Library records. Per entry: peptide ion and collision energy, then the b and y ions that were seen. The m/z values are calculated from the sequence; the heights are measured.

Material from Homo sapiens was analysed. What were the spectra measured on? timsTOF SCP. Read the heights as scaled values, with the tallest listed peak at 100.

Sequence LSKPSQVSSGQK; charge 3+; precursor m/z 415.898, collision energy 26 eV
332.193 81 y3
414.235 83 b8 2+
419.225 78 y4
486.261 65 b10 2+
506.257 59 y5
605.325 92 y6
641.362 54 b6
820.416 100 y8
827.462 58 b8
917.469 88 y9

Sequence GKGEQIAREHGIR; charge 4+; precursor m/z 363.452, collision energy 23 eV
345.224 32 y3
419.736 100 y7 2+
476.278 72 y8 2+
482.283 80 y4
500.246 42 b5
540.307 47 y9 2+
582.299 39 b11 2+
611.326 70 y5
633.339 76 y11 2+

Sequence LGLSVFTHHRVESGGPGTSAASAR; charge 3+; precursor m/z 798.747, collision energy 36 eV
404.225 72 y4
624.354 100 b11 2+
688.875 84 b12 2+
701.855 88 y15 2+
720.363 34 y8
760.902 7 b14 2+
770.385 64 y16 2+
838.914 93 y17 2+
866.450 50 b17 2+
889.438 74 y18 2+
962.972 53 y19 2+
1012.506 39 y20 2+
1147.534 68 y13

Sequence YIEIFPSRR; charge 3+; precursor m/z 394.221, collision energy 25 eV
258.156 32 y4 2+
331.220 43 y2
331.690 44 y5 2+
388.232 30 y6 2+
418.252 30 y3
452.754 46 y7 2+
509.296 100 y8 2+
515.305 27 y4
519.281 3 b4
662.373 44 y5
904.500 14 y7

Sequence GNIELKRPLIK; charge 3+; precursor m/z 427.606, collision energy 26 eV
285.156 35 b3
377.769 59 y6 2+
434.311 10 y7 2+
470.334 34 y4
498.832 59 y8 2+
555.374 100 y9 2+
626.435 32 y5
867.614 26 y7
996.656 39 y8